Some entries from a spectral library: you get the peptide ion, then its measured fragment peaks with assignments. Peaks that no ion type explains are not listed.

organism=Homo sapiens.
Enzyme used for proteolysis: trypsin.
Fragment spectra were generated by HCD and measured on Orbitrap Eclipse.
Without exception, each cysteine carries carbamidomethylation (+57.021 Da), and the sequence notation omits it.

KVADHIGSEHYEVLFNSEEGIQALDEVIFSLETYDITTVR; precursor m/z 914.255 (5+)
120.080 351 imm(F)
136.076 234 imm(Y)
175.119 353 y1
375.235 404 y3
476.282 567 y4
589.366 262 y5
642.981 147 b17+++
704.393 656 y6
733.351 166 b13++
748.016 461 b20+++
785.713 177 b21+++
786.044 446 b21+++ M+1
789.898 316 b14++
828.398 208 b22+++
852.076 442 b23+++
863.428 170 b15++
863.936 244 b15++ M+1
867.454 587 y7
889.769 188 b24+++
910.844 199 parent-NH3^5
920.455 272 b16++
963.972 227 b17++
968.499 777 y8
1041.847 155 b28+++
1093.011 199 b19++
1093.514 339 b19++ M+1
1097.543 807 y9
1107.066 196 y19++
1121.522 999 b20++
1178.064 228 b21++
1178.566 394 b21++ M+1
1210.627 204 y10
1277.612 207 b23++
1297.660 394 y11
1444.724 317 y12
1445.727 352 y12 M+1
Probability correct: 99%

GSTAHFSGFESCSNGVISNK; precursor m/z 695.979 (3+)
120.080 386 imm(F)
129.102 228 y1-H2O
133.043 180 imm(C(cam))
147.112 320 y1
261.155 319 y2
348.187 999 y3
461.271 627 y4
511.223 223 b10++
533.252 139 y10++
554.741 183 b11++
560.338 185 y5
617.361 341 y6
625.749 142 b12-H2O++
731.405 414 y7
745.326 140 b8
763.799 260 b15++
801.405 131 y8-NH3
813.335 154 b16++
818.435 950 y8
892.394 442 b9
978.462 209 y9
1021.435 779 b10
1065.493 426 y10
1090.458 267 b11-H2O
1108.470 248 b11
Probability correct: 99%

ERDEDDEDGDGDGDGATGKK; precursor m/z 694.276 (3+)
129.102 213 y1-H2O
145.060 83 internal DG-CO
147.112 157 y1
173.055 284 internal DG
186.123 94 internal GK
230.077 125 internal GDG
245.076 131 internal DE
269.124 109 b2-NH3
281.171 178 y6++
286.150 91 b2
287.171 104 internal TGK
288.082 218 internal DGD
332.229 203 y3
345.103 155 internal DGDG
367.195 320 y8++
424.708 82 y9++
433.276 313 y4
444.212 84 y10-H2O++
453.219 489 y10++
493.669 89 b8-H2O++
502.674 109 b8++
504.312 114 y5
510.732 104 y11++
530.223 103 b4
539.242 411 y12++
561.335 534 y6
588.699 88 b10++
596.756 155 y13++
627.237 101 b5-H2O
645.247 371 b5
651.263 82 y19+++
651.596 131 y19+++ M+1
676.361 167 y7
688.273 738 parent-H2O+++
733.382 796 y8
742.263 259 b6-H2O
760.273 999 b6
848.408 303 y9
871.304 124 b7-H2O
887.426 96 y10-H2O
889.315 557 b7
905.430 624 y10
986.329 106 b8-H2O
1004.341 623 b8
1020.455 186 y11
1061.362 213 b9
1077.478 209 y12
1158.379 82 b10-H2O
1176.389 361 b10
1192.504 112 y13
1233.410 84 b11
1348.437 177 b12
Probability correct: 99%

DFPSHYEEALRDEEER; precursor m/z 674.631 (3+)
110.071 126 imm(H)
120.080 107 imm(F)
136.075 99 imm(Y)
175.118 171 y1
235.107 517 a2
263.102 98 b2
304.161 135 y2
509.248 58 y8++
554.915 153 y13+++
573.773 78 y9++
587.266 825 y14+++
587.601 999 y14+++ M+1
636.289 291 y15+++
638.293 124 y10++
668.627 72 parent-H2O+++
668.958 105 parent-NH3+++
719.824 310 y11++
788.353 230 y12++
831.868 399 y13++
880.396 712 y14++
Probability correct: 99%